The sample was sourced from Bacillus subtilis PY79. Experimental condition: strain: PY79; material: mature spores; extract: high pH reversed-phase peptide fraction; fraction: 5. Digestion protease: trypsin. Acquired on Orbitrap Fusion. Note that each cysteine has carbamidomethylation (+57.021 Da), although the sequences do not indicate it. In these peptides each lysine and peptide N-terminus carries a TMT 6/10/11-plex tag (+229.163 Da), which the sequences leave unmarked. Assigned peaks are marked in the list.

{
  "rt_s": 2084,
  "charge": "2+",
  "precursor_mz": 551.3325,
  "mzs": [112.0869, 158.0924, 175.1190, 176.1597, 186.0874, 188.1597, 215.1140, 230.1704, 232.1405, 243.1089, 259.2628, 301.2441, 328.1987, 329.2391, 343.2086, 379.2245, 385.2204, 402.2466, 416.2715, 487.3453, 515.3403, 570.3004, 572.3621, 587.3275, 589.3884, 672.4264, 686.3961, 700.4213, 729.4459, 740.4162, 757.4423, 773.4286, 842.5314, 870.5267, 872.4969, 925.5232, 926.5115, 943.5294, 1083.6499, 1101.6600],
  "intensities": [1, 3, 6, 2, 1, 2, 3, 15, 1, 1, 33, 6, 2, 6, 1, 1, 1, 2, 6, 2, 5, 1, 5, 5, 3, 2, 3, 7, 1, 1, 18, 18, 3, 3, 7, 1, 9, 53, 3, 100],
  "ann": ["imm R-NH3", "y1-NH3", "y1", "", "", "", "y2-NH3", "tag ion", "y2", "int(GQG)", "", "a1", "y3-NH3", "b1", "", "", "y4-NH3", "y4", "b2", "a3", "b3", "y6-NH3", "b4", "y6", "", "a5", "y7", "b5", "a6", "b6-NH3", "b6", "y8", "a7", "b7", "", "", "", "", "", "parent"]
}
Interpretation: VSVGQGIGR
Match probability: 99%
Other possibilities: -
Calculated mass: 1100.6505 Da
Bond coverage: 8 of 8
Source protein: Uncharacterized protein YxaI (yxaI, P42108)
Residues: 105-113
Neutral mass: 1100.650 Da